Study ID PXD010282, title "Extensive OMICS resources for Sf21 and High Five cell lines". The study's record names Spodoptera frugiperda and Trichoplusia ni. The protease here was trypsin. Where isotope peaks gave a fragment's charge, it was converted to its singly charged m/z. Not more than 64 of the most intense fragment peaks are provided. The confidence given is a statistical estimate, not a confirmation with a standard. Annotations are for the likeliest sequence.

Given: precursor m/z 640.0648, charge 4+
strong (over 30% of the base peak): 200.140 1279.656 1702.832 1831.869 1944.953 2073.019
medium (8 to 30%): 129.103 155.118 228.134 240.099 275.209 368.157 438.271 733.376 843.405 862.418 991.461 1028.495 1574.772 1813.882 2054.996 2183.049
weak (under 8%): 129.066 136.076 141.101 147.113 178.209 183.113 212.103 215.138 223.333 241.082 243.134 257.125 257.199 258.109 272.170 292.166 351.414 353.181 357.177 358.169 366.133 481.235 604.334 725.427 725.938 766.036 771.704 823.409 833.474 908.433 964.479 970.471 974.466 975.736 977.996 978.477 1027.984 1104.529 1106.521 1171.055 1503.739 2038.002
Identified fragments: 129.103 [y1-H2O+] | 147.113 [y1+] | 200.140 [a2+] | 215.138 [internal-IE-CO] | 228.134 [b2+] | 240.099 [internal-EQ-H2O] | 243.134 [internal-IE] | 257.125 [internal-QQ] | 257.199 [y2-H2O+] | 258.109 [internal-EQ] | 275.209 [y2+] | 357.177 [b3+] | 604.334 [y5+] | 733.376 [y6+] | 843.405 [y14-NH3++] | 862.418 [y7+] | 964.479 [y16-NH3++] | 991.461 [y8+] | 1028.495 [y17-NH3++] | 1104.529 [y9+] | 1106.521 [b18++] | 1503.739 [y12+] | 1574.772 [y13+] | 1702.832 [y14+] | 1813.882 [y15-H2O+] | 1831.869 [y15+] | 1944.953 [y16+] | 2054.996 [y17-H2O+] | 2073.019 [y17+] | 2183.049 [y18-H2O+]
Best match: NIEQQLEQARDQLEEEEEAKK
ID confidence: 0.99
Modifications: none | Elemental formula: C105H173N31O43 | Monoisotopic mass: 2556.2304 Da | Precursor error: -0.1 ppm | Share of listed intensity explained: 68% | Cleavages seen: 16 of 20 | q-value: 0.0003 | Measured neutral mass: 2556.230 Da | Residues the ladder does not order: N1-I2, R10-Q12